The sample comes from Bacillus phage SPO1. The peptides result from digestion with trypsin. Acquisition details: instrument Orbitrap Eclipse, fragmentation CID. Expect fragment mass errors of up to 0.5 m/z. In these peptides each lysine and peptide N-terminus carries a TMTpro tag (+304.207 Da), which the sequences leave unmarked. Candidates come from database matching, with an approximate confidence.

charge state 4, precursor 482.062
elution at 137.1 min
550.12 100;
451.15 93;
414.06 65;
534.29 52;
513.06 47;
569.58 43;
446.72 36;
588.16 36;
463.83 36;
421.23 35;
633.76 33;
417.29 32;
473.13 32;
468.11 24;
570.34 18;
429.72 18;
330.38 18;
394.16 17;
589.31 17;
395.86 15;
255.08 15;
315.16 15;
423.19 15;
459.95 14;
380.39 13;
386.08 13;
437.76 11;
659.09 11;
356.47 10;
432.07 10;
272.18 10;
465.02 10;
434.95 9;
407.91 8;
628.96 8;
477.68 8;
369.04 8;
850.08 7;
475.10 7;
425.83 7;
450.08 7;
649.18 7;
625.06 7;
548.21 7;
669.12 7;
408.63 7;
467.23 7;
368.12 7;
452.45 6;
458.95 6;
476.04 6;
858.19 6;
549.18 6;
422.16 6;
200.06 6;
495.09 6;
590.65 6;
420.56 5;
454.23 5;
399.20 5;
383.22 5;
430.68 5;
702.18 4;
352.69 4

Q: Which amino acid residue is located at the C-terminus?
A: Lysine [K].

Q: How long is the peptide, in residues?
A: 12 residues in total.

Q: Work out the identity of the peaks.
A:
451.15 y1+
534.29 y6++
569.58 y7++
380.39 y7+++
633.76 y8++
423.19 y8+++
446.72 y9+++
588.16 b3+
330.38 b4++
429.72 b6++
421.23 y4++ or b6-H2O++
589.31 b3+ 13C

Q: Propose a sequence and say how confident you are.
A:
#1 LGIAQAILHRPK (confidence 99%)

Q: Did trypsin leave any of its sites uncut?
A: None.

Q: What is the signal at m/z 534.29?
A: What appears at m/z 534.29 is y6++, namely the last 6 residues (ILHRPK), charge 2+.

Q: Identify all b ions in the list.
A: b3, b4 and b6.

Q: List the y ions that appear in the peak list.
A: y1, y6, y7, y8 and y9.